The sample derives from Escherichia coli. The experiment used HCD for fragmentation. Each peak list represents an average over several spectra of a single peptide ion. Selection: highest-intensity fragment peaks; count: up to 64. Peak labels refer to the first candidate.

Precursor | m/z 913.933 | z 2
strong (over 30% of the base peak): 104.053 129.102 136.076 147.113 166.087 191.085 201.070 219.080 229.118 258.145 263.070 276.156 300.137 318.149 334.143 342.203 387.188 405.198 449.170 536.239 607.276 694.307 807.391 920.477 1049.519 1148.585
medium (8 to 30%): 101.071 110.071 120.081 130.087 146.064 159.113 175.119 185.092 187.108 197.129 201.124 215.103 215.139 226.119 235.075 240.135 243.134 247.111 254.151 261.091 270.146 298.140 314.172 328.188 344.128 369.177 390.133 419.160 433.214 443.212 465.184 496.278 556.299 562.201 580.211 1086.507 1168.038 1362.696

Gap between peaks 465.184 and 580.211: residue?
For a gap of 115.027, the match is aspartate (D), with residue mass 115.027.

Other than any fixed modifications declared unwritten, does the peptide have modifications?
Yes. Modification(s): oxidation on M4.

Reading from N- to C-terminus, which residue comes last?
K, lysine.

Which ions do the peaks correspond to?
y6	694.307
int(M[+15.9949]D)	263.070
b3-H2O	300.137
b2	219.080
y4	536.239
y1	147.113
b2-H2O	201.070
y10	1148.585
int(SVM[+15.9949])	334.143
y3-H2O	387.188
y2	276.156
y5	607.276
y9	1049.519
y7	807.391
int(VE)	229.118
immonium M	104.053
y1-H2O	129.102
b3	318.149
a2	191.085
y2-H2O	258.145
int(VEL)	342.203
y3	405.198
y8	920.477
int(SVM[+15.9949]D)	449.170
b5	580.211
y1-NH3	130.087
int(DVVE)	443.212
int(EL)	243.134
int(SV)	187.108
int(VM[+15.9949])	247.111
int(ME)	261.091
b4	465.184
int(SAME)	419.160
int(EL-CO)	215.139
int(SV-CO)	159.113
int(MEE)	390.133
int(DVV)	314.172
int(VVE)	328.188
int(IS)	201.124
int(DV)	215.103
b5-H2O	562.201
int(M[+15.9949]D-CO)	235.075

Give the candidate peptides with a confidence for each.
MSVM[+15.9949]DVVELISAMEEK
Chance of being right: 99%